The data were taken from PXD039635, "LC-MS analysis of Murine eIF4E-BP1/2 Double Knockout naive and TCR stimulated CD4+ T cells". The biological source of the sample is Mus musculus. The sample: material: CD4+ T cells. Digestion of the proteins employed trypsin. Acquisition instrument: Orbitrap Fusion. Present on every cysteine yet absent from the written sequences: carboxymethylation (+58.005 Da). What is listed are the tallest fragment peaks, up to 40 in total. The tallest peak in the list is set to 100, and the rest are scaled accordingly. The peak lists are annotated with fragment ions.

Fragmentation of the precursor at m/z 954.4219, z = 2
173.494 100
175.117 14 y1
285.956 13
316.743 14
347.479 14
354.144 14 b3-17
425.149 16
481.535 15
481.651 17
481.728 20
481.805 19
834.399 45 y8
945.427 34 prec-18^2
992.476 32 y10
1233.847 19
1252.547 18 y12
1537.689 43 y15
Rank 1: QNQPTSCVSAPASSETSR [90%]
Calculated mass: 1906.8327 Da; Precursor mass error: -1.8 ppm; Source protein: E3 SUMO-protein ligase RanBP2 (Ranbp2, Q9ERU9); Neutral mass: 1906.829 Da; Stretches of unproven order: Q1-Q3, P4-S6, C7-V8, S9-A10, P11-S17